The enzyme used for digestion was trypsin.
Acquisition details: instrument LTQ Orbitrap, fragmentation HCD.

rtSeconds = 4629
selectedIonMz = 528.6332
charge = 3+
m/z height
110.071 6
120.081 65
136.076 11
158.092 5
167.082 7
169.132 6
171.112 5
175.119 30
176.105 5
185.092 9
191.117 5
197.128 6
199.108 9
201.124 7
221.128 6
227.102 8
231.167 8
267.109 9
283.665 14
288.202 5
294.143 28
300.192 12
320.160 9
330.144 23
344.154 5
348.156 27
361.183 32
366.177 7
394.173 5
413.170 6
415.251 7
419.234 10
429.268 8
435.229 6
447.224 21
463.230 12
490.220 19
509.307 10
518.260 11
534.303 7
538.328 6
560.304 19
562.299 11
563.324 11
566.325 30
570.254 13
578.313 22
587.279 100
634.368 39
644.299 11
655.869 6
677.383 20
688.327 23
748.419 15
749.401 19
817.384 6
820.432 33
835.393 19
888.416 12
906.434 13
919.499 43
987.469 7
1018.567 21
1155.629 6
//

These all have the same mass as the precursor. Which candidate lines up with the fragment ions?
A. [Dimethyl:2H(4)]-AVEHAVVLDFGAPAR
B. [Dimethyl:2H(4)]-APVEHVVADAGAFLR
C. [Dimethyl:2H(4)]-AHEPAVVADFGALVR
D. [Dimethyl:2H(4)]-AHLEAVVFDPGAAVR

The answer is B, [Dimethyl:2H(4)]-APVEHVVADAGAFLR. Ion matches (b and y): 1 for A, 13 for B, 1 for C and 1 for D.

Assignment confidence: fairly high
Fragment assignments: 110.07: immonium H, 120.08: immonium F, 158.09: y1-NH3, 175.12: y1, 283.67: b5++, 288.20: y2, 366.18: internal VEH, 429.27: b4, 463.23: internal PVEH, 538.33: a5, 562.30: internal PVEHV, 563.32: y5, 566.33: b5, 578.31: y11++, 634.37: y6, 749.40: y7, 820.43: y8, 919.50: y9, 1018.57: y10, 1155.63: y11